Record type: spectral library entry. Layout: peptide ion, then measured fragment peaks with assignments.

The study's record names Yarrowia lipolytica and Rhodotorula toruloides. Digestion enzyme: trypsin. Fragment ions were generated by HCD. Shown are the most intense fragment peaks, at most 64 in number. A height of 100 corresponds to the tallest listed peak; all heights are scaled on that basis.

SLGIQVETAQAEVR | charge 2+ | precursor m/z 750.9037
111.389 2
125.617 3
125.626 2
136.075 3
143.117 14 int LG-CO
159.091 2
171.112 5 int LG
173.128 20 a2+
175.119 9 y1+
178.321 5
200.140 2 int QV-CO
201.123 12 b2+
228.133 4 int QV
242.149 5 int IQ
258.115 3
258.145 45 b3+
274.188 9 y2+
289.161 2
299.171 14 int GIQ
343.234 23 a4+
353.219 3 b4-H2O+
368.191 2
369.178 2
371.229 17 b4+
386.203 2 y3-NH3+
388.256 2
398.240 4 int GIQV
403.230 7 y3+
454.264 2
464.250 4
468.244 4
474.267 11 y4+
481.274 6 b5-H2O+
482.262 3 b5-NH3+
485.275 2
499.288 8 b5+
548.266 2
556.789 13 y10-H2O++
565.797 4 y10++
570.356 3
580.347 5 b6-H2O+
598.358 6 b6+
602.327 13 y5+
666.342 3
673.364 21 y6+
731.369 3
733.383 2
741.899 5 precursor-H2O++
774.410 39 y7+
811.370 2
812.344 3
885.443 5 y8-H2O+
903.453 95 y8+
926.428 3
1002.520 90 y9+
1003.540 3
1087.595 2
1112.570 9 y10-H2O+
1113.554 14 y10-NH3+
1130.579 100 y10+
1140.536 4
1243.663 3 y11+
1283.677 3
1300.682 19 y12+
Certainty: very strong

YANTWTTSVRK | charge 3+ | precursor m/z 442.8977
110.071 3
113.634 2
119.049 5
120.080 2
129.101 4 y1-H2O+
130.064 15
130.085 3 y1-NH3+
136.075 100 Imm-Y
136.087 4
140.452 2
143.081 2
147.043 4
147.112 4 y1+
159.090 15 Imm-W
171.075 3
175.118 5
178.312 3
178.327 4
186.086 6 int AN
188.101 4 int NT-CO
198.086 2 int NT-H2O
207.112 35 a2+
216.097 5 int NT
235.106 15 b2+
260.139 5
287.135 4 int ANT
295.683 4 y5++
328.197 2
346.208 4 y6++
364.823 7
384.165 2
402.281 4 y3+
427.205 3
428.268 4
428.768 5
436.890 2 precursor-H2O+++
439.249 6 y7++
462.265 5
474.298 4
475.305 4
480.765 8 y8-H2O++
489.313 21 y4+
489.770 16 y8++
494.765 3
537.787 7 y9-H2O++
538.278 9 y9-NH3++
546.792 23 y9++
552.273 3
563.309 6
573.308 7 y10-H2O++
573.798 6 y10-NH3++
582.311 32 y10++
590.261 2
590.360 34 y5+
591.263 3
606.802 4
657.307 3
691.408 45 y6+
710.833 3
770.384 2
877.487 26 y7+
978.543 6 y8+
1051.126 2
Certainty: very strong

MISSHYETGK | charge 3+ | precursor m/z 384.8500
110.070 95 Imm-H
129.101 27 y1-H2O+
130.085 20 y1-NH3+
136.075 13 Imm-Y
142.122 5
147.076 8 int SS-CO
147.112 20 y1+
156.076 26
172.115 62
173.127 7
175.071 5 int SS
178.316 7
186.123 8 y2-H2O+
204.133 24 y2+
217.136 100 a2+
225.097 12 int SH
240.631 8
245.131 5 b2+
264.108 6
268.668 8
273.135 5 int HY-CO
276.110 8
285.119 4
294.118 9 int SSH-H2O
301.128 7 int HY
305.181 31 y3+
312.129 18 int SSH
324.908 16
324.951 15
355.692 6
358.671 5 y6-H2O++
367.676 69 y6++
368.848 11
374.869 9
392.878 34
397.216 5
399.160 4
402.187 8 y7-H2O++
402.865 5
411.192 31 y7++
416.212 10 y4-H2O+
419.714 6
420.216 8
420.788 5
434.224 15 y4+
436.698 5
445.704 8 y8-H2O++
454.709 79 y8++
474.570 5
475.194 10 int SSHY
511.252 19 y9++
517.203 6 int SHYE
579.280 6 y5-H2O+
583.288 11
597.287 54 y5+
600.315 6
604.234 12
673.362 6
687.271 5
701.356 10
705.283 5
734.346 28 y6+
821.379 17 y7+
908.408 27 y8+
Certainty: very strong

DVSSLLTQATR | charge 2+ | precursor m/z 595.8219
120.080 2
127.086 2
142.085 4
147.076 2 int SS-CO
169.096 3
175.070 3 int SS
175.118 8 y1+
178.319 11
187.107 100 a2+
187.128 2
199.180 2
201.122 2 int SL
204.132 2
215.080 2
215.102 42 b2+
215.139 2 int LT
256.128 2
270.144 14 int SSL-H2O
276.165 11 y2+
283.165 2
284.123 8 b3-H2O+
288.155 4 int SSL
302.134 14 b3+
347.203 11 y3+
353.144 13
362.205 2
371.155 23 b4-H2O+
385.171 3
389.165 5 b4+
392.735 2 y7-H2O++
397.205 3
401.239 3 int SSLL
436.252 2 y8-H2O++
439.219 2
456.245 4
458.236 3 y4-NH3+
466.227 2
470.765 2
474.255 5 a5+
475.262 19 y4+
479.769 7 y9-H2O++
480.263 3 y9-NH3++
484.240 16 b5-H2O+
488.773 3 y9++
498.258 3
502.250 7 b5+
516.266 2
559.285 2 y5-NH3+
576.309 80 y5+
586.816 4 precursor-H2O++
587.331 3
615.332 5 b6+
671.381 5 y6-H2O+
672.374 2 y6-NH3+
689.393 98 y6+
698.374 2 b7-H2O+
716.384 2 b7+
802.476 33 y7+
871.508 3
889.508 36 y8+
940.516 5
958.533 6 y9-H2O+
976.540 99 y9+
1085.591 2
Certainty: very strong